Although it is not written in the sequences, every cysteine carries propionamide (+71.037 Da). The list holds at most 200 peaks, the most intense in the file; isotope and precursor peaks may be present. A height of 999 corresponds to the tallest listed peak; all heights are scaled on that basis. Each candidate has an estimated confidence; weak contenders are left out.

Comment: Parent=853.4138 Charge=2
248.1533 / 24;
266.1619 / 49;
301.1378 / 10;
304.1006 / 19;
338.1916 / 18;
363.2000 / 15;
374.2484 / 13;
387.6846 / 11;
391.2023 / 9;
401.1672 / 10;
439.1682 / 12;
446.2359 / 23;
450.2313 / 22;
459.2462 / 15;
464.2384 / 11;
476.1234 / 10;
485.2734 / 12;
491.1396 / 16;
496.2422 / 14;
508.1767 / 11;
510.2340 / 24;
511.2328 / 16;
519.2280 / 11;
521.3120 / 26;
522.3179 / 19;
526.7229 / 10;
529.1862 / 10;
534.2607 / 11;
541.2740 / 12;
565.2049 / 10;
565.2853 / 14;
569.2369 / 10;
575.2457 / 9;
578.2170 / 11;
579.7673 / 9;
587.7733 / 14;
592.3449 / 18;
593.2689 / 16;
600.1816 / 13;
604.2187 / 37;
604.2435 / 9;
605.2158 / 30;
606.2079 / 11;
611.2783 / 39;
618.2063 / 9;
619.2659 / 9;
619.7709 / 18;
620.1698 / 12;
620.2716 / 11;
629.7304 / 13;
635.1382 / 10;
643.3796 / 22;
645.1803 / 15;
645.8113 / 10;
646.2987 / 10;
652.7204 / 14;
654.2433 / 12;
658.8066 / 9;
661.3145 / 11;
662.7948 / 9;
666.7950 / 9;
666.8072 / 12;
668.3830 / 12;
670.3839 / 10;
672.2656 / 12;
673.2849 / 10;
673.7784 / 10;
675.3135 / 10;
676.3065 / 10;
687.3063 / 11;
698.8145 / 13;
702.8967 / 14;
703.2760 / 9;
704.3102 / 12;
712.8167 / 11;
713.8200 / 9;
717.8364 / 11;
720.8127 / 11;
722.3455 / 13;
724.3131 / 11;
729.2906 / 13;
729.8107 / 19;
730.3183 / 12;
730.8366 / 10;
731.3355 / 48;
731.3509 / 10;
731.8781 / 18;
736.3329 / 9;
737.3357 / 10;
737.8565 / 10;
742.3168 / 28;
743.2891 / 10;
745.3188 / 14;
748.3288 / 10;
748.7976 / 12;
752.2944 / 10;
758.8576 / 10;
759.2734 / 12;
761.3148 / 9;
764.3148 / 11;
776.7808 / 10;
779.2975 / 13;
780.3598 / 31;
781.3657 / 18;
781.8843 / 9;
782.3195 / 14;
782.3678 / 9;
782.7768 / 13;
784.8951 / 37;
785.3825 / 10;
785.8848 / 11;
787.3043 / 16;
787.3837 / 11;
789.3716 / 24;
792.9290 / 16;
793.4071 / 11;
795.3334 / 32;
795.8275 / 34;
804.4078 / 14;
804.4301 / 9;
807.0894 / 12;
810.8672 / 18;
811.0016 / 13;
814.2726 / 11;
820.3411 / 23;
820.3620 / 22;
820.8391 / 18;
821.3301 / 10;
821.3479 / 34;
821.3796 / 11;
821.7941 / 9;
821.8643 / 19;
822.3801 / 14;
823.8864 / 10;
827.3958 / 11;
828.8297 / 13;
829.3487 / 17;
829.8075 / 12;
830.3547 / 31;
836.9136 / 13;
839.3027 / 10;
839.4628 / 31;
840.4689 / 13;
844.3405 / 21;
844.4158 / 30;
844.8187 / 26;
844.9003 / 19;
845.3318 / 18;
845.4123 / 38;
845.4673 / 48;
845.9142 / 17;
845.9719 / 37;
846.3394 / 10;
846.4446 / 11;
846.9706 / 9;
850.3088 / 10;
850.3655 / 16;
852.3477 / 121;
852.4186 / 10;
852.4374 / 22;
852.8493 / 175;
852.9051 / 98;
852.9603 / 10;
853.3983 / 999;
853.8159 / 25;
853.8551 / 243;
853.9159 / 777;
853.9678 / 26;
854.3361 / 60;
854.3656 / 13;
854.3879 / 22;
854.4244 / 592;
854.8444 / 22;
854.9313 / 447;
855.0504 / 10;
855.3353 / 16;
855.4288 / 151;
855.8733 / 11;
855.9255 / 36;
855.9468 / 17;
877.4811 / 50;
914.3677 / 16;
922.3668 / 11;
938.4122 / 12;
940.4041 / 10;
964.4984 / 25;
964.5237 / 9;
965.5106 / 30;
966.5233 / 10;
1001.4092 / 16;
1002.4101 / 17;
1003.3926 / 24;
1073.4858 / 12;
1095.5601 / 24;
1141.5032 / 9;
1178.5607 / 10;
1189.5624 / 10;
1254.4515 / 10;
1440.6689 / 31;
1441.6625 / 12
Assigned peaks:
b2-H2O	248.1533
b2	266.1619
b4	510.2340
b4 isotope	511.2328
y4	521.3120
y5	592.3449
b11++	593.2689
b5	611.2783
b12++	666.8072
b6-H2O	724.3131
b13++	730.8366
b6	742.3168
b14++	780.3598
y14++	784.8951
b7	829.3487
precursor-H2O++	844.4158
precursor-NH3++	844.9003
y8	877.4811
y9	964.4984
y10	1095.5601
y13	1440.6689
y13 isotope	1441.6625
Candidates, best first:
  HKDETMSPSTAFQVK, 0.99
Theoretical neutral mass: 1704.8141 Da; Precursor mass error: -0.6 ppm; Backbone bonds with an ion: 11 of 14; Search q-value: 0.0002; From protein: Contactin-1 (CNTN1, Q12860); Species: Homo sapiens; Observed mass: 1704.813 Da; Residues whose order the peaks leave open: D3-E4, P8-T10

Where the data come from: Origin (species): Homo sapiens. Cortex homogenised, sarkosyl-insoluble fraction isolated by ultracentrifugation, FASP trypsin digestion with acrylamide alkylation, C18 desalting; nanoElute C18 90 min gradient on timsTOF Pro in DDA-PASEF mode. Conditions of this sample: material: cerebral cortex; clinical group: chronic traumatic encephalopathy; extract: sarkosyl-insoluble fraction. For digestion, trypsin was used. Acquisition was done on timsTOF Pro.